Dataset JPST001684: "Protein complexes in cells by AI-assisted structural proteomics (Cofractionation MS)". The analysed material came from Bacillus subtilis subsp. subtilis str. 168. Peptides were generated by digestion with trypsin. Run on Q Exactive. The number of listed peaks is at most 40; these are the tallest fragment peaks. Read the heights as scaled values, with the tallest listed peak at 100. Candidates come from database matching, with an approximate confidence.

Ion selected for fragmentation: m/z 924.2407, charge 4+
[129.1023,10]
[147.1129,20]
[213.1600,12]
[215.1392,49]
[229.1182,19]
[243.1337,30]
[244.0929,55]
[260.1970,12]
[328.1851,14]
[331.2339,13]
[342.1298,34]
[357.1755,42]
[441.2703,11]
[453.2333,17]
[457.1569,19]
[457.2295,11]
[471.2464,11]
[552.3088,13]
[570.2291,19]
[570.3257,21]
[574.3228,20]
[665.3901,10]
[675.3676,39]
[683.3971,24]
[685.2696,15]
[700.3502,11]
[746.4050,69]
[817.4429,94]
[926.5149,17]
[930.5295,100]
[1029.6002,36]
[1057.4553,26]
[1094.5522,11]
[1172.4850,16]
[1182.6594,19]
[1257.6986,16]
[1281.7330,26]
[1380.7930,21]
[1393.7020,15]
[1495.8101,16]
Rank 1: EILDVIIKEEVVDPEDIDMLQDLVLAATNEALK (secure)
Formula: C163H273N37O57S | Monoisotopic mass: 3692.9322 Da | Share of listed intensity explained: 85% | Backbone bonds with an ion: 17 of 32 | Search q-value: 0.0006 | Species: Bacillus subtilis | Precursor neutral mass: 3692.934 Da | Order taken from the database: E1-I2, L3-D4, V5-I6, I7-E10, P14-Q21, D22-L23, N29-E30
Annotation:
[129.1023,10] (y1-H2O+)
[147.1129,20] (y1+)
[213.1600,12] (internal VI)
[215.1392,49] (a2+)
[229.1182,19] (internal LD)
[243.1337,30] (b2+)
[244.0929,55] (internal QD)
[260.1970,12] (y2+)
[328.1851,14] (internal LDV)
[331.2339,13] (y3+)
[342.1298,34] (internal DPE)
[357.1755,42] (internal LQD)
[441.2703,11] (internal ILDV)
[453.2333,17] (b4-H2O+)
[457.1569,19] (internal DPED)
[457.2295,11] (internal EEVV)
[471.2464,11] (b4+)
[552.3088,13] (b5-H2O+)
[570.2291,19] (none)
[570.3257,21] (none)
[574.3228,20] (y5+)
[665.3901,10] (b6-H2O+)
[675.3676,39] (y6+)
[683.3971,24] (b6+)
[685.2696,15] (none)
[700.3502,11] (none)
[746.4050,69] (y7+)
[817.4429,94] (y8+)
[926.5149,17] (none)
[930.5295,100] (y9+)
[1029.6002,36] (y10+)
[1057.4553,26] (none)
[1094.5522,11] (none)
[1172.4850,16] (none)
[1182.6594,19] (b10+)
[1257.6986,16] (y12+)
[1281.7330,26] (b11+)
[1380.7930,21] (b12+)
[1393.7020,15] (none)
[1495.8101,16] (b13+)